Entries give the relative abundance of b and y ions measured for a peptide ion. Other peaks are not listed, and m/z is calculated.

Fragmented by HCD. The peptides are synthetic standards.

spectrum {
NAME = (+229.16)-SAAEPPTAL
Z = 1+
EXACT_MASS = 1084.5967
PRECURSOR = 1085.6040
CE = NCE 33
1. 317.202/80 [b1]
2. 388.239/180 [b2]
3. 401.239/120 [y4]
4. 459.276/330 [b3]
5. 498.292/900 [y5]
6. 588.319/1000 [b4]
7. 685.372/170 [b5]
8. 883.472/40 [b7]
9. 954.509/40 [b8]
}

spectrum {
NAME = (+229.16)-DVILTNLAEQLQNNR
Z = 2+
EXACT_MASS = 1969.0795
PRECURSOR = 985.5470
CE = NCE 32
1. 175.119/140 [y1]
2. 289.162/60 [y2]
3. 345.197/700 [b1]
4. 403.205/100 [y3]
5. 444.266/860 [b2]
6. 531.263/130 [y4]
7. 557.350/1000 [b3]
8. 644.347/120 [y5]
9. 670.434/680 [b4]
10. 771.481/310 [b5]
11. 772.406/270 [y6]
12. 885.524/290 [b6]
13. 901.449/190 [y7]
14. 972.486/370 [y8]
15. 998.608/300 [b7]
16. 1069.646/200 [b8]
17. 1085.570/220 [y9]
18. 1198.688/230 [b9]
19. 1199.613/410 [y10]
20. 1300.660/690 [y11]
21. 1326.747/130 [b10]
22. 1413.745/660 [y12]
23. 1439.831/80 [b11]
24. 1526.828/420 [y13]
25. 1567.889/50 [b12]
26. 1625.897/220 [y14]
27. 1681.932/10 [b13]
28. 1795.975/50 [b14]
}

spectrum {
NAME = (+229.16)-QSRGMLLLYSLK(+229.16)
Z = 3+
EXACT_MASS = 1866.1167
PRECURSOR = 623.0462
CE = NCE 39
1. 301.185/80 [b3 2+]
2. 329.695/40 [b4 2+]
3. 358.229/60 [b1]
4. 370.231/20 [y4 2+]
5. 376.276/930 [y1]
6. 395.216/120 [b5 2+]
7. 451.758/380 [b6 2+]
8. 489.360/440 [y2]
9. 508.300/750 [b7 2+]
10. 564.842/710 [b8 2+]
11. 576.392/1000 [y3]
12. 601.362/50 [b3]
13. 646.373/320 [b9 2+]
14. 689.889/240 [b10 2+]
15. 739.455/660 [y4]
16. 746.431/80 [b11 2+]
17. 755.455/120 [y11 2+]
18. 789.424/50 [b5]
19. 852.539/290 [y5]
20. 902.508/100 [b6]
21. 965.623/80 [y6]
22. 1015.592/140 [b7]
23. 1128.676/90 [b8]
24. 1378.771/30 [b10]
}

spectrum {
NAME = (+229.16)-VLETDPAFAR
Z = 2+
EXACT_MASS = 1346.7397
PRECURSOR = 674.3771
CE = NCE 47
1. 175.119/610 [y1]
2. 246.156/90 [y2]
3. 329.239/990 [b1]
4. 393.224/50 [y3]
5. 442.323/190 [b2]
6. 464.262/40 [y4]
7. 561.314/1000 [y5]
8. 571.365/180 [b3]
9. 672.413/60 [b4]
10. 787.440/270 [b5]
11. 884.493/20 [b6]
12. 955.530/20 [b7]
}

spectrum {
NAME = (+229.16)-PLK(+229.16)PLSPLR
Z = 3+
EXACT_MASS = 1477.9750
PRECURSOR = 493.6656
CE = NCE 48
1. 175.119/1000 [y1]
2. 288.203/20 [y2]
3. 327.223/40 [b1]
4. 385.256/90 [y3]
5. 399.286/960 [b3 2+]
6. 440.307/240 [b2]
7. 447.812/40 [b4 2+]
8. 472.288/100 [y4]
9. 504.355/230 [b5 2+]
10. 520.345/30 [y7 2+]
11. 547.871/180 [b6 2+]
12. 576.887/20 [y8 2+]
13. 585.372/40 [y5]
14. 596.397/20 [b7 2+]
15. 652.939/10 [b8 2+]
16. 682.425/370 [y6]
17. 797.565/20 [b3]
18. 1152.767/20 [y8]
}

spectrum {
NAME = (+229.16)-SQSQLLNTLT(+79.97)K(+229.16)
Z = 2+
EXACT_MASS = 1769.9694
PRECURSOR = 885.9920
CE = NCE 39
1. 317.202/310 [b1]
2. 376.276/760 [y1]
3. 445.261/230 [b2]
4. 532.293/220 [b3]
5. 660.351/580 [b4]
6. 773.435/510 [b5]
7. 886.520/1000 [b6]
8. 1000.562/150 [b7]
9. 1101.610/140 [b8]
}